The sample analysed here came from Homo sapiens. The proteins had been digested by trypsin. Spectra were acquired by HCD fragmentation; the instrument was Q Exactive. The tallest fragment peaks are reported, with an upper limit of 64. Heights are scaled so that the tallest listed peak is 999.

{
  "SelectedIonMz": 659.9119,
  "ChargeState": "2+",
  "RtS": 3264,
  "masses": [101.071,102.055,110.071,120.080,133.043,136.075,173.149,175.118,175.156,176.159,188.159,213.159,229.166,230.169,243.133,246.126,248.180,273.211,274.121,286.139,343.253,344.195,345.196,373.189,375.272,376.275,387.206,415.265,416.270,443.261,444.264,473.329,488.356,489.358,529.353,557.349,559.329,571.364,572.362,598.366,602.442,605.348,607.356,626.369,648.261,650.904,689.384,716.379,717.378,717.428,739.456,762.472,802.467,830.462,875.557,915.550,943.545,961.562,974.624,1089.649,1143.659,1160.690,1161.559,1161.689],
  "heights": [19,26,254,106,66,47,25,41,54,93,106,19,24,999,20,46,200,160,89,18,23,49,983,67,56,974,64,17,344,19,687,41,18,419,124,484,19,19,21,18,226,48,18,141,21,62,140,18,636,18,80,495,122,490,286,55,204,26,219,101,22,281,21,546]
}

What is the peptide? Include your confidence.
[TMT6plex]-DVIC[Carbamidomethyl]LIK[TMT6plex], probability 99%

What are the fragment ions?
133.043 imm. C(cam), 213.159 int. VI, 230.169 cleaved tag, 246.126 int. IC[Carbamidomethyl]-CO, 274.121 int. IC[Carbamidomethyl], 345.196 b1, 373.189 int. VIC[Carbamidomethyl], 376.275 y1, 387.206 int. IC[Carbamidomethyl]L, 416.270 a2, 444.264 b2, 489.358 y2, 529.353 a3, 557.349 b3, 602.442 y3, 650.904 p-H2O²⁺, 689.384 a4, 717.378 b4, 762.472 y4, 802.467 a5, 830.462 b5, 875.557 y5, 915.550 a6, 943.545 b6, 974.624 y6

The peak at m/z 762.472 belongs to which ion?
Identity of m/z 762.472: y4 - the last 4 residues (CLIK), charge 1+.

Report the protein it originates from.
Nuclear pore complex protein Nup160 (NUP160, Q12769), residues 602 to 608.

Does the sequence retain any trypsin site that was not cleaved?
Zero missed sites.

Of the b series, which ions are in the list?
b1, b2, b3, b4, b5 and b6.